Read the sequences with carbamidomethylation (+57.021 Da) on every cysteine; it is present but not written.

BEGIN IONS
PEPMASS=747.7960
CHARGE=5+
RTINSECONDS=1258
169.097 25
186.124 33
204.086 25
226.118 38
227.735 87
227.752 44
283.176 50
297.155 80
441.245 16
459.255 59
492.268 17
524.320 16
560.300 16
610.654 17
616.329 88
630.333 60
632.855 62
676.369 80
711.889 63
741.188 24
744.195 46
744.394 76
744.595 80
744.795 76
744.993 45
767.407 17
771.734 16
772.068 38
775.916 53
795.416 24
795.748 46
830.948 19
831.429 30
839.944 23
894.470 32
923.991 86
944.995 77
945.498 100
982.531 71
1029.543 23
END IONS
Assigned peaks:
mz,ion
169.097,int. AP
186.124,int. GK
226.118,int. PQ
283.176,int. GKP
297.155,int. PQA
441.245,y5-H2O
459.255,y5
524.320,b5
560.300,y17+++
616.329,y19+++
630.333,b19+++
632.855,y13++
676.369,y14++
711.889,y15++
744.195,precursor-H2O^5
744.394,precursor-NH3^5
744.595,precursor-NH3^5 isotope
744.795,precursor-NH3^5 2nd isotope
744.993,precursor-NH3^5 3rd isotope
767.407,y16-NH3++
771.734,b23+++
772.068,b23+++ isotope
775.916,y16++
795.416,b24+++
795.748,b24+++ isotope
830.948,y17-H2O++
831.429,y17-NH3++
839.944,y17++
894.470,b18++
923.991,y19++
944.995,b19++
945.498,b19++ isotope
982.531,y10
1029.543,y21-H2O++
Possible peptides:
- VKPQAPGTGKPSQQSPAQTPAQQASPGKPVAQQPGSAK	highly likely
Modifications: none
Chemical formula: C160H264N50O53
Theoretical neutral mass: 3733.9500 Da
Error: -1.7 ppm
Backbone bonds with an ion: 10 of 37
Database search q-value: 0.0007
Precursor neutral mass: 3733.944 Da

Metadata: Digestion enzyme: trypsin. MS2 fragmentation method: HCD.